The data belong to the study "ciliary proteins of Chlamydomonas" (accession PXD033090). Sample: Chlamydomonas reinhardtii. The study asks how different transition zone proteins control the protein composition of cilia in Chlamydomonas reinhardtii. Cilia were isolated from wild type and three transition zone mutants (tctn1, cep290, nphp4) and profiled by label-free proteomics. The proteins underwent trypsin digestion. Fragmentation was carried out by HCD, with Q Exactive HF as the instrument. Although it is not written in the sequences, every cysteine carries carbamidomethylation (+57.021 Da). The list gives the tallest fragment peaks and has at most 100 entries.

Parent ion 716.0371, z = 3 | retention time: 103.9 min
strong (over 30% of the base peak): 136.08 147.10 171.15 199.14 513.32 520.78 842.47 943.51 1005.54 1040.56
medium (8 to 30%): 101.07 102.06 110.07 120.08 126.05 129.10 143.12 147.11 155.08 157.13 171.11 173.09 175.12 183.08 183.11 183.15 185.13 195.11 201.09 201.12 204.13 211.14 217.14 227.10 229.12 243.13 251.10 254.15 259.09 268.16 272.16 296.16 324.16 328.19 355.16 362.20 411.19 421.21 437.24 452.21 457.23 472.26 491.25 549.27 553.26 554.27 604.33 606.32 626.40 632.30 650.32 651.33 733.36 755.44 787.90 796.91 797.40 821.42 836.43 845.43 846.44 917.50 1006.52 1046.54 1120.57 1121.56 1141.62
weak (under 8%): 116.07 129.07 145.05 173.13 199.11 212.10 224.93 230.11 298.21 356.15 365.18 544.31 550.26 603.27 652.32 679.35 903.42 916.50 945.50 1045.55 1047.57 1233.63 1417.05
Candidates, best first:
#1 VVEEPPPEQTPPLELEGTGK, 0.99
Modifications: none | Elemental formula: C95H152N22O34 | Monoisotopic mass: 2145.0841 Da | Explained intensity: 45% | Bonds covered: 15 of 19 | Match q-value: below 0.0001 | Protein match: Central apparatus associated protein C1a-18 (CHLRE_17g729850v5, Q45QX6) | Organism: Chlamydomonas reinhardtii | Order not shown by the fragments: P7-Q9, G17-T18
Interpreted peaks: 147.11 y1 +K, 204.13 y2 +G, 362.20 y4 +GT, 491.25 y5 +E, 604.33 y6 +L, 733.36 y7 +E, 846.44 y8 +L, 943.51 y9 +P, 472.26 y9 2+, 1040.56 y10 +P, 520.78 y10 2+, 1141.62 y11 +T, 796.91 y15 2+, 845.43 y16 2+ +P, 199.14 b2 +VV, 328.19 b3 +E, 457.23 b4 +E, 554.27 b5 +P, 651.33 b6 +P, 129.10 y1-H2O, 173.09 y4-NH3 2+, 787.90 y15-H2O 2+, 836.43 y16-H2O 2+, 171.15 a2, 296.16 internal-TPP, 324.16 internal-EPP, 355.16 internal-PEQ, 356.15 internal-EEP, 421.21 internal-EPPP, 437.24 internal-PPLE, 452.21 internal-PPEQ, 549.27 internal-PPPEQ, 553.26 internal-PPEQT, 101.07 Imm-Q, 102.06 Imm-E